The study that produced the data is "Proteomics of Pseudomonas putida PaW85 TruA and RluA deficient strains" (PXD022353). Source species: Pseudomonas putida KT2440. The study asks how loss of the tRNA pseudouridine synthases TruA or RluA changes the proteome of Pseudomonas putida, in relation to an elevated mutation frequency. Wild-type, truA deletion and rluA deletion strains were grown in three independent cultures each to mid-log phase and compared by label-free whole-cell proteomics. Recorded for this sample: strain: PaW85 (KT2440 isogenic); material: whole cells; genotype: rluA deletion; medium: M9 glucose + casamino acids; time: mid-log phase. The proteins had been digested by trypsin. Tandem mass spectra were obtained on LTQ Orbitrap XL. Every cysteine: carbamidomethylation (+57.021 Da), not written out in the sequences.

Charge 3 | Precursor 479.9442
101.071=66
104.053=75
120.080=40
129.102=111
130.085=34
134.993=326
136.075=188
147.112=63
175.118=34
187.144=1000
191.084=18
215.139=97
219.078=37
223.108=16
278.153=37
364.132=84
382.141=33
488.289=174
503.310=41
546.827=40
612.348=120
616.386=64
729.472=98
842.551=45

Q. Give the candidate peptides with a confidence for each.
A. TIMSYLLKPIMK
P(correct): 99%

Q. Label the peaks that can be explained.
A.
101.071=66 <none>
104.053=75 <imm. M>
120.080=40 <none>
129.102=111 <y1-H2O>
130.085=34 <y1-NH3>
134.993=326 <none>
136.075=188 <imm. Y>
147.112=63 <y1>
175.118=34 <none>
187.144=1000 <a2>
191.084=18 <internal MS-CO>
215.139=97 <b2>
219.078=37 <internal MS>
223.108=16 <none>
278.153=37 <y2>
364.132=84 <internal MSY-H2O>
382.141=33 <internal MSY>
488.289=174 <y4>
503.310=41 <y8^2+>
546.827=40 <y9^2+>
612.348=120 <y10^2+>
616.386=64 <y5>
729.472=98 <y6>
842.551=45 <y7>

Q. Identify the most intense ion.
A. mz=187.144; ion=a2; description=the first 2 residues (TI), charge 1+, minus CO

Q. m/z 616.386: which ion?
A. Assignment for m/z 616.386: y5, i.e. the last 5 residues (KPIMK), charge 1+.

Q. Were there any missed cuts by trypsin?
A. None were missed.

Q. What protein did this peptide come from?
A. Membrane fusion protein (MFP) family protein (PP_0166, Q88RG4), residues 438 to 449.